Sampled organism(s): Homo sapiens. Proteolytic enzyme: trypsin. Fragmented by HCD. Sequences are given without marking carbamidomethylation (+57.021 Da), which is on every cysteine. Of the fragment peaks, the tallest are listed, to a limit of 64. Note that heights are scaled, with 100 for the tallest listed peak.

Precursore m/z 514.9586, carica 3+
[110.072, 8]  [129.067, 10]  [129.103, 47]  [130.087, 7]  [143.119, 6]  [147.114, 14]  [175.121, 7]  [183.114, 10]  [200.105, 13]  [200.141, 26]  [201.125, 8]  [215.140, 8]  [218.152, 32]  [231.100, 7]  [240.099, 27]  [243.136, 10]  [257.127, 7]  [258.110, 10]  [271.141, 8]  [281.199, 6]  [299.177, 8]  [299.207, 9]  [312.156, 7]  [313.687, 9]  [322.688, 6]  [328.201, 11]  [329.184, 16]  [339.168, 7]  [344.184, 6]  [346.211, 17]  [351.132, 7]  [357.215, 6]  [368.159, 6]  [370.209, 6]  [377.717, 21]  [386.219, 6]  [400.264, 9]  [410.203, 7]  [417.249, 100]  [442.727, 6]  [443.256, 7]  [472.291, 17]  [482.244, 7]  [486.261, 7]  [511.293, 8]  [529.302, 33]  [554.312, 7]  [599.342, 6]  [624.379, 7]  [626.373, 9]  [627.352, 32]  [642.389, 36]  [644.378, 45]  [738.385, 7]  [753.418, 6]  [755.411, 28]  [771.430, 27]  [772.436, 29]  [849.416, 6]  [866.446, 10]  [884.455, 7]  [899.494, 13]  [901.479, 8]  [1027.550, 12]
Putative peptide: AKVTELEQQVAQAK
Assignment confidence: very high
Theoretical neutral mass: 1541.8413 Da
Explained intensity: 78%
Source protein: SH3 domain-binding protein 5-like (SH3BP5L, Q7L8J4)
Protein positions: 241-254
Species: Homo sapiens
Order not fixed by the main ion series: A1-K2, T4-E5
Labelled peaks: {"y1-H2O+": 129.103, "y1-NH3+": 130.087, "y1+": 147.114, "b2-NH3+": 183.114, "AQ internal": 200.105, "b2+": 200.141, "y2-NH3+": 201.125, "EL-CO internal": 215.140, "y2+": 218.152, "TE internal": 231.100, "EQ-H2O internal": 240.099, "EL internal": 243.136, "QQ internal": 257.127, "EQ internal": 258.110, "AQA internal": 271.141, "b3-H2O+": 281.199, "b3+": 299.207, "y3-H2O+": 328.201, "y3-NH3+": 329.184, "TEL internal": 344.184, "y3+": 346.211, "VAQA internal": 370.209, "b7++": 386.219, "y4+": 417.249, "y8-NH3++": 442.727, "VTEL internal": 443.256, "b5-H2O+": 511.293, "b5+": 529.302, "b6-H2O+": 624.379, "y6-NH3+": 627.352, "b6+": 642.389, "y6+": 644.378, "b7-H2O+": 753.418, "y7-NH3+": 755.411, "b7+": 771.430, "y7+": 772.436, "y8-NH3+": 884.455, "b8+": 899.494, "y8+": 901.479, "b9+": 1027.550}